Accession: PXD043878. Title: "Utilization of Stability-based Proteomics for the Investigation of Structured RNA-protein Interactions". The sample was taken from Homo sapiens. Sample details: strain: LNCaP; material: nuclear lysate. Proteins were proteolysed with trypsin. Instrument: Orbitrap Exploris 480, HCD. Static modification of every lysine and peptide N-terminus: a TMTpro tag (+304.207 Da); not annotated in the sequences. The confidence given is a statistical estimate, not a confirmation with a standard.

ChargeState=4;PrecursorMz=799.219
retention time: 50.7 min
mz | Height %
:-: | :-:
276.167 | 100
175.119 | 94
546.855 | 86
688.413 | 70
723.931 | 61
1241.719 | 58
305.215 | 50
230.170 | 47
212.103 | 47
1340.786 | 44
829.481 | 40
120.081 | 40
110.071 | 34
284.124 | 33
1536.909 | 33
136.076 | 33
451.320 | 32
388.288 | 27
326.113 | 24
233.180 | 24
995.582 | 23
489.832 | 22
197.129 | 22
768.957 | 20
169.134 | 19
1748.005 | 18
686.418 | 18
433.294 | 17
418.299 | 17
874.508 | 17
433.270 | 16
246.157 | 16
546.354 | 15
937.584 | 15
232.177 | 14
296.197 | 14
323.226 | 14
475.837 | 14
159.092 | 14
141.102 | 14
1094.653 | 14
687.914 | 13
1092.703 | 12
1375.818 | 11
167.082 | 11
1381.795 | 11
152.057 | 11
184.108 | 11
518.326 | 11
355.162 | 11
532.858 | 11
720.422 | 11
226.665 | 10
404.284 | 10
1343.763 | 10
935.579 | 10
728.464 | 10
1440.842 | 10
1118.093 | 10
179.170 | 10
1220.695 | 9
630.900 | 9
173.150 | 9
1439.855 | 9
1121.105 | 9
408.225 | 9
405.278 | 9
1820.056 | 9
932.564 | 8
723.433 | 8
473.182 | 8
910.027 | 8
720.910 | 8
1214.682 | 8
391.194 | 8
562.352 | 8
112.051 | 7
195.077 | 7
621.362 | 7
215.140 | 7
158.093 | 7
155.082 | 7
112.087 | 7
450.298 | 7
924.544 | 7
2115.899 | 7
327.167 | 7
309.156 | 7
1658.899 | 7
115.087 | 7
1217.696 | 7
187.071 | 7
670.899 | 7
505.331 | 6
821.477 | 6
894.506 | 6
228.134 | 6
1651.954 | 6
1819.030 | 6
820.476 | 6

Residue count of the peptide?
It has 21 residues.

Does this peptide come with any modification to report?
No modifications to list.

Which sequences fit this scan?
- QKLNPADAPNPVVFVATKDTR (almost certain)

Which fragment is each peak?
112.087 immonium R-NH3, 120.081 immonium F, 158.093 y1-NH3, 169.134 int. PV-CO, 175.119 y1, 184.108 int. NP-CO, 187.071 int. AD, 197.129 int. PV, 212.103 int. NP, 228.134 int. LN, 276.167 y2, 284.124 int. PAD, 296.197 int. PVV, 305.215 whole tag, 309.156 int. PNP, 355.162 int. PADA, 391.194 y3, 405.278 a1, 408.225 int. PNPV, 433.270 b1, 433.294 b2 2+, 489.832 b3 2+, 546.855 b4 2+, 621.362 y8 2+, 630.900 b6 2+, 670.899 y9 2+, 688.413 b7 2+, 720.422 int. ATKD, 723.931 b8 2+, 768.957 y11 2+, 820.476 b10-H2O 2+, 829.481 b10 2+, 874.508 y13 2+, 910.027 y14 2+, 924.544 y5, 995.582 y6, 1092.703 b4, 1094.653 y7, 1241.719 y8, 1340.786 y9, 1375.818 b7, 1439.855 y10, 1536.909 y11, 1748.005 y13, 1819.030 y14

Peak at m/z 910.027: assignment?
m/z 910.027 is y14 2+: the last 14 residues (APNPVVFVATKDTR), charge 2+.